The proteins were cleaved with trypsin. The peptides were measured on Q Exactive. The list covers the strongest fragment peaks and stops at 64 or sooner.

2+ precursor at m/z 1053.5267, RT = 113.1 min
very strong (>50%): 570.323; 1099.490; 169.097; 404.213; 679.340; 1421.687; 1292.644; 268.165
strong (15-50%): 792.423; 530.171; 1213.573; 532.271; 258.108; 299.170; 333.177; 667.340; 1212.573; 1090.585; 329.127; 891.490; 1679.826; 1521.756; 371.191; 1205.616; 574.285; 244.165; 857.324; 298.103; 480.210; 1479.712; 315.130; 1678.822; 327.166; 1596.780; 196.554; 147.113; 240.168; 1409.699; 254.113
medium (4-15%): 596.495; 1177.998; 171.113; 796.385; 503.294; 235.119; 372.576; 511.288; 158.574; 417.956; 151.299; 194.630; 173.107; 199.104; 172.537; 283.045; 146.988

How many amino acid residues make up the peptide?
20 residues.

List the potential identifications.
GIQEGTVESDAQVLFQAGEK
Reliability: 0.90

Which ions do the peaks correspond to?
m/z 147.113: y1
m/z 171.113: b2
m/z 258.108: int. AGE
m/z 299.170: b3
m/z 315.130: int. QEG
m/z 333.177: y3
m/z 371.191: int. IQE
m/z 404.213: y4
m/z 532.271: y5
m/z 667.340: b7-H2O
m/z 679.340: y6
m/z 792.423: y7
m/z 796.385: b8-H2O
m/z 891.490: y8
m/z 1090.585: y10
m/z 1205.616: y11
m/z 1292.644: y12
m/z 1409.699: b14-H2O
m/z 1421.687: y13
m/z 1678.822: y16
m/z 1679.826: y16+i